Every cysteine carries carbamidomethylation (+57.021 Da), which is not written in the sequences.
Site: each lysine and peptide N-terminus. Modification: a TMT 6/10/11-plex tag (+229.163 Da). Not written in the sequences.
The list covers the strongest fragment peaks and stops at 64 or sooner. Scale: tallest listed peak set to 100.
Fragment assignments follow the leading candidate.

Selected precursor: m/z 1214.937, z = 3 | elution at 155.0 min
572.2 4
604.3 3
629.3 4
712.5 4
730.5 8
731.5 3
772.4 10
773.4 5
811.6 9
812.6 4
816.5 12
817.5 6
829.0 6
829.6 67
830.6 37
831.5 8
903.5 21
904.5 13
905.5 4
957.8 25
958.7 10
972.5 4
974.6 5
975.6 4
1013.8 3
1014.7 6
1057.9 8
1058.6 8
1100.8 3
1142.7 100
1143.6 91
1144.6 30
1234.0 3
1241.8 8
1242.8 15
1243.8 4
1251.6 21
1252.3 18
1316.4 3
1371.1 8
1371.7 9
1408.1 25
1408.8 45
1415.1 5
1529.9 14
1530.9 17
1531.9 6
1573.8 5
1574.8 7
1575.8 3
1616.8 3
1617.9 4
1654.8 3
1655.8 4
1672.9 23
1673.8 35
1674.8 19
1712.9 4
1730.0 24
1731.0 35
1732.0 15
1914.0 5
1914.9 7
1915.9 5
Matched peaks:
- 604.3: y5
- 816.5: y7 +PD
- 903.5: y8 +S
- 974.6: y9 +A
- 1142.7: y11 +PA
- 1914.0: y19
- 957.8: y19++
- 1408.1: y29++
- 730.5: b5
- 829.6: b6 +V
- 1013.8: b8 +PS
- 1100.8: b9 +S
- 1529.9: b14
- 1616.8: b15 +S
- 1730.0: b16 +L
- 1251.6: b24++
- 1371.1: b27++ +PAA
- 712.5: b5-H2O
- 811.6: b6-H2O
- 1712.9: b16-NH3
- 1241.8: y12 or b11-NH3
- 731.5: b5 13C
- 817.5: y7 13C
- 830.6: b6 13C
- 904.5: y8 13C
- 975.6: y9 13C
- 1143.6: y11 13C
- 1617.9: b15 13C
- 1914.9: y19 13C
Candidate sequences:
1) ALSQTVPSSGTN[+0.9840]GVSLPADCTGAVPAASPDTAAWR [likely]
Measured neutral mass: 3641.789 Da

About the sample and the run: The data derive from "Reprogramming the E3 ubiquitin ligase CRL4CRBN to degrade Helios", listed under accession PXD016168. Source species: Homo sapiens. Sample details: run type: fraction series; strain: Jurkat; material: cells; health: T-cell acute lymphoblastic leukemia cell line; time: 4 hours; tmt channels: vehicle (DMSO) x3, ALV1 1 µM, ALV2 1 µM; fraction: 16. Protein cleavage by trypsin. Fragment spectra were generated by CID and measured on Orbitrap Fusion Lumos. Fragment tolerance: 0.5 m/z.